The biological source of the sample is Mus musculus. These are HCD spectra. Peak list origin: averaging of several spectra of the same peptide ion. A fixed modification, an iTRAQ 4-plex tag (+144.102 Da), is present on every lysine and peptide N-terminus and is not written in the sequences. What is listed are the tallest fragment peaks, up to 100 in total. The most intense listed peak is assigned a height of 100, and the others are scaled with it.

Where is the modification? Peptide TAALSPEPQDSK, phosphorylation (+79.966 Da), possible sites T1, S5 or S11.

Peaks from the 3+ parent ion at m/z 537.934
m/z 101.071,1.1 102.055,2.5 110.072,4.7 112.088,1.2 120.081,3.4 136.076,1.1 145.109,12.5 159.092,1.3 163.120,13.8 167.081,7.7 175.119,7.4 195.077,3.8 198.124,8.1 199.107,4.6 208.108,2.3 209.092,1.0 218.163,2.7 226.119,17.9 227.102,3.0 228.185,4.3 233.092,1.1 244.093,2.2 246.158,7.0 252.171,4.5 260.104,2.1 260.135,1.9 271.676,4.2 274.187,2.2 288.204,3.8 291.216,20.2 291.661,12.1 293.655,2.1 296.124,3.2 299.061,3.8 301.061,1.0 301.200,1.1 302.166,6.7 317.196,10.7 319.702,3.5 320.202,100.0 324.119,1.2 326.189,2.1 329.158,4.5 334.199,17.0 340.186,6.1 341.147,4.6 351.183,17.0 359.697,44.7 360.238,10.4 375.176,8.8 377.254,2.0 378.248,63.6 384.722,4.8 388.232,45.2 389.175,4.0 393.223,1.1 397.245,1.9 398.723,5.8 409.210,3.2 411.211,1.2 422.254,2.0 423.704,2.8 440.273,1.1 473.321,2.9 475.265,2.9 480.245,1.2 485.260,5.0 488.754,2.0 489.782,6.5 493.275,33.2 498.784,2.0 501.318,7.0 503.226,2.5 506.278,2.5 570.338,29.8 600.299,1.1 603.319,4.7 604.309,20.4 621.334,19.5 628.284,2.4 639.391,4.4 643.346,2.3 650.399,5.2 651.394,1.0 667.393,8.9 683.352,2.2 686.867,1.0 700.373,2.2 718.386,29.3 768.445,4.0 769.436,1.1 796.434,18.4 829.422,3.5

S5 is the modified position, so the peptide reads TAALS[Phospho]PEPQDSK. b1 at 246.158, b2 at 317.196 and b3 at 388.232 will fit S5 but will not fit T1. For y5(2+) at 359.697, y2 at 378.248 and y3 at 493.275, S5 gives a match and placement on S11 gives none.

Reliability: confident
Fragment assignments: 101.07 -> immonium Q, 102.06 -> immonium E, 145.11 -> tag ion, 198.12 -> int PQ-CO, 199.11 -> int PE-CO, 209.09 -> int PE-H2O, 218.16 -> a1, 226.12 -> int PQ, 227.10 -> int PE, 244.09 -> int QD, 246.16 -> b1, 274.19 -> y1-NH3, 291.22 -> y1, 302.17 -> y4-H2O(2+), 317.20 -> b2, 341.15 -> int PQD, 351.18 -> y5-NH3(2+), 359.70 -> y5(2+), 360.24 -> a3, 378.25 -> y2, 388.23 -> b3, 473.32 -> a4, 475.27 -> y3-H2O, 493.28 -> y3, 501.32 -> b4, 570.34 -> b5-H3PO4, 603.32 -> y4-H2O, 604.31 -> y4-NH3, 621.33 -> y4, 667.39 -> b6-H3PO4, 700.37 -> y5-H2O, 718.39 -> y5, 796.43 -> b7-H3PO4, 829.42 -> y6-H2O